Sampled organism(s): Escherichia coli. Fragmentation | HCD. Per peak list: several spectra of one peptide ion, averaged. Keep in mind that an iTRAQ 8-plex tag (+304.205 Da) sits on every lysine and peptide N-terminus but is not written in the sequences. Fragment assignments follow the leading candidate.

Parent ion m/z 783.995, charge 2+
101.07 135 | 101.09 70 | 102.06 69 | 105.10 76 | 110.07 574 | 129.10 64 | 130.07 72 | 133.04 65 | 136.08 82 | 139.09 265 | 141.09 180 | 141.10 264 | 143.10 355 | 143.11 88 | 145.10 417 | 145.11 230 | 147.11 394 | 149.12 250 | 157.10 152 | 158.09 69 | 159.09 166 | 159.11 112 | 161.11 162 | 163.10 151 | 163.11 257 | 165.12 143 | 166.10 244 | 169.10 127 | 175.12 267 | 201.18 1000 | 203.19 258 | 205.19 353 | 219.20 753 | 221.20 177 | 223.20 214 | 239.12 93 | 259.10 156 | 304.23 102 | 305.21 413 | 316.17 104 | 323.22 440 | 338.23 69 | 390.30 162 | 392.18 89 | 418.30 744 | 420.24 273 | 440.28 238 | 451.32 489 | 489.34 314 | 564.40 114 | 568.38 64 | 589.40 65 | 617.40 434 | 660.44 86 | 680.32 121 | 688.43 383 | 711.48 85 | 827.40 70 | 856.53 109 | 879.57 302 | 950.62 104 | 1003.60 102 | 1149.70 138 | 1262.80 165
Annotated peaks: {"y1 +K": 451.32, "y2 +L": 564.40, "y3 +F": 711.48, "y5 +PA": 879.57, "y5^2": 440.28, "y6 +A": 950.62, "y8 +AQ": 1149.70, "b1 +I": 418.30, "b2 +A": 489.34, "b3 +Q": 617.40, "b4 +A": 688.43, "b6 +PA": 856.53, "b7 +F": 1003.60, "a1": 390.30, "a3": 589.40, "a4": 660.44, "internal-PAF": 316.17, "immonium Q": 101.07, "tag ion": 305.21}
First choice: IAQAPAFLK (firm)
Modified residues: only the fixed ones
Formula: C60[13C]14H123N17[15N]2O17
Bonds covered: 7 of 8
Organism: Escherichia coli